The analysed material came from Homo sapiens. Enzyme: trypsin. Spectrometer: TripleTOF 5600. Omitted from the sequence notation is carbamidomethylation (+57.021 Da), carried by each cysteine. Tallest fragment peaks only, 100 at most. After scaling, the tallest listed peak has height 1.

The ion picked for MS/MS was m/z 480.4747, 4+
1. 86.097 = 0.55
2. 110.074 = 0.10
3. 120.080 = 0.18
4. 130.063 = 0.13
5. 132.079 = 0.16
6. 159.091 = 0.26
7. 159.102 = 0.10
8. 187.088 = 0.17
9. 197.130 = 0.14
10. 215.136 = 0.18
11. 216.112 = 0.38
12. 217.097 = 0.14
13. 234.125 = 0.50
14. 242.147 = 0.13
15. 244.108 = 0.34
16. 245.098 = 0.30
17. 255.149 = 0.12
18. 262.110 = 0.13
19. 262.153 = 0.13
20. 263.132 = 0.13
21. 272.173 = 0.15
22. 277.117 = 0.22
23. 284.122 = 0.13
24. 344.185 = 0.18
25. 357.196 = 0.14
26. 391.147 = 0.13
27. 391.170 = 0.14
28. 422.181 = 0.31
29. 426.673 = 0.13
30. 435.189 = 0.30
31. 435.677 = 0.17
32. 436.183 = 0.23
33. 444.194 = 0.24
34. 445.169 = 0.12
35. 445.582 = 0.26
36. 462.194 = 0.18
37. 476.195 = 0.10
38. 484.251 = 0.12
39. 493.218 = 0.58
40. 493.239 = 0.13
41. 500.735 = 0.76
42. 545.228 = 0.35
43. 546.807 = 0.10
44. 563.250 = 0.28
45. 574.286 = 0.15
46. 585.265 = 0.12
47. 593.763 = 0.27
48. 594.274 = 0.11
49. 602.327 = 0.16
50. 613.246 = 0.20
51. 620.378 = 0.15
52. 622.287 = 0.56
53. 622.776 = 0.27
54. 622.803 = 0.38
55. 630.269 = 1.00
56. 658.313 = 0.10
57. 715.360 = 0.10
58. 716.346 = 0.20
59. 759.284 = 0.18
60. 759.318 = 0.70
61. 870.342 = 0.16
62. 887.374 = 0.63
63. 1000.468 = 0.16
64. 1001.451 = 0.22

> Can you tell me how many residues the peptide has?
It contains 16 residues.

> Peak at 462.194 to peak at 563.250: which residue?
The observed gap, 101.056, agrees with the residue mass of threonine (T), 101.048.

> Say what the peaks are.
y2 +SR	262.153
y3 +C	422.181
y4 +A	493.218
y5 +H	630.269
y6 +E	759.318
y7 +Q	887.374
y7++	444.194
y8 +L	1000.468
y8++	500.735
y9++ +W	593.763
y10++ +G	622.287
b4	462.194
b5 +T	563.250
y4-NH3	476.195
y5-NH3	613.246
y7-NH3	870.342
y7-H2O++	435.189
y7-NH3++	435.677
y9-NH3++	585.265
b2-H2O	244.108
b4-NH3	445.169
b5-H2O	545.228
b6-H2O	658.313
a2	234.125
internal-FE	277.117
immonium L/I	86.097
immonium H	110.074
immonium F	120.080
immonium W	159.091

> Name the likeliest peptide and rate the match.
- NFEATLGWLQEHACSR: near certain, 99%